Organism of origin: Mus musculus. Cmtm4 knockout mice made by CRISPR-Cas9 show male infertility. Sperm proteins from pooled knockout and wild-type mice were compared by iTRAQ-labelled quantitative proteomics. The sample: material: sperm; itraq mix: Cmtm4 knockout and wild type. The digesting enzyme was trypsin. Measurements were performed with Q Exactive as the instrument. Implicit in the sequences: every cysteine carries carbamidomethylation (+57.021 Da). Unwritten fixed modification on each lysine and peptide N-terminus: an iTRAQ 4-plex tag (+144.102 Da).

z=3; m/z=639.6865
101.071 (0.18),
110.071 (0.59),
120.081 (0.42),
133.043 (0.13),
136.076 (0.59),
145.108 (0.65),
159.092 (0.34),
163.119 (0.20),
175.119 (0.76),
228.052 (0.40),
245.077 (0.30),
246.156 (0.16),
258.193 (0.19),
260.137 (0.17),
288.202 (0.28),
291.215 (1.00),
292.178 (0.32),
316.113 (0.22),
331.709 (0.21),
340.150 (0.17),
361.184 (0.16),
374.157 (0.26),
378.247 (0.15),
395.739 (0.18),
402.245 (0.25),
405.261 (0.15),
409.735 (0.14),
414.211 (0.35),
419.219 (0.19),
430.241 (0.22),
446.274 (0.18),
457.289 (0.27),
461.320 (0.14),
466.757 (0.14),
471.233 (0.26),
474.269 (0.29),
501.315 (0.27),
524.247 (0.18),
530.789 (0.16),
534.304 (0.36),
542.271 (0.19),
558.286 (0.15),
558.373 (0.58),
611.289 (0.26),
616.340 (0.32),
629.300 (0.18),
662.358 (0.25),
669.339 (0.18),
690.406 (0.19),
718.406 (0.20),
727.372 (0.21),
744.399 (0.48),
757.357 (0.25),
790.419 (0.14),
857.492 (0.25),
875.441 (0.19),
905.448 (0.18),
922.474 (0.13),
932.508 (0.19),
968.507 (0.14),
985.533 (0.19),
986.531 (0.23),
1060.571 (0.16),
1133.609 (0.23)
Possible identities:
  RELFQNQLQDVNLR (prob. 99%)
Formula: C80[13C]3H137N26[15N]O25
Calculated monoisotopic mass: 1916.0350 Da
Cleavages seen: 10 of 13
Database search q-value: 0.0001
Protein match: Dipeptidase 3 (Dpep3, Q9DA79)
Position in protein: 102-115
Neutral mass: 1916.038 Da
Stretches of unproven order: R1-F4
Fragment annotation: 175.119 -> y1, 145.108 -> whole tag, 744.399 -> y6, 120.081 -> immonium F, 616.340 -> y5, 288.202 -> y2, 501.315 -> y4, 857.492 -> y7, 402.245 -> y3, 986.531 -> y8 isotope, 727.372 -> y6-NH3, 932.508 -> b6, 690.406 -> b4, 985.533 -> y8, 101.071 -> immonium Q, 1060.571 -> b7, 530.789 -> b7^2, 466.757 -> b6^2, 409.735 -> b5^2, 968.507 -> y8-NH3